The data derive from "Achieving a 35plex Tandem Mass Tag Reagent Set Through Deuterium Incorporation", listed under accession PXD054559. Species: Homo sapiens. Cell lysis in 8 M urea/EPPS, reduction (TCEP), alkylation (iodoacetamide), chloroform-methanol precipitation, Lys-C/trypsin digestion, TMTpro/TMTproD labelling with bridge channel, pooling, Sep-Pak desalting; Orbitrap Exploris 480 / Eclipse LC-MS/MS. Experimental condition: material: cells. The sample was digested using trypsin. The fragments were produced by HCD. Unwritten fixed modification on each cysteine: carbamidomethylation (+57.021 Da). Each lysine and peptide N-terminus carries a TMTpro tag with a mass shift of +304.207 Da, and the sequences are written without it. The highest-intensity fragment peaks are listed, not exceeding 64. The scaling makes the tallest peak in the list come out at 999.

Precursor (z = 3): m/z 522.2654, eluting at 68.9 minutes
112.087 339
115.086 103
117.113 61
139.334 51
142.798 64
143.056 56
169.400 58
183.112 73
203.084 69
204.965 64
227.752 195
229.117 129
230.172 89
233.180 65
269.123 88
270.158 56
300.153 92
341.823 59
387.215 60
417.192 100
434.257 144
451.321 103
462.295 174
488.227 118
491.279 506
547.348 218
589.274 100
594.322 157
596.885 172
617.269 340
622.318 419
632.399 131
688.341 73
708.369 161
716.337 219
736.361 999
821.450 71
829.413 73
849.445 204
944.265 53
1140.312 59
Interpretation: EGMNIVEAME[Dehydrated]R [85%]
Calculated mass: 1563.7710 Da
Mass error: +2.2 ppm
Bond coverage: 8 of 10
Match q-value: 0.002
Protein's organism: Homo sapiens
Precursor neutral mass: 1563.774 Da
Order not fixed by the main ion series: M9-R11
Peak identities: 736.36 -> b4; 491.28 -> b2; 622.32 -> b3; 617.27 -> y5; 112.09 -> imm(R-17); 716.34 -> y6; 849.45 -> b5; 708.37 -> a4; 594.32 -> a3; 434.26 -> b1; 229.12 -> int VE; 488.23 -> y4; 417.19 -> y3; 300.15 -> int VEA; 269.12 -> y2-17; 829.41 -> y7; 821.45 -> a5; 203.08 -> int AM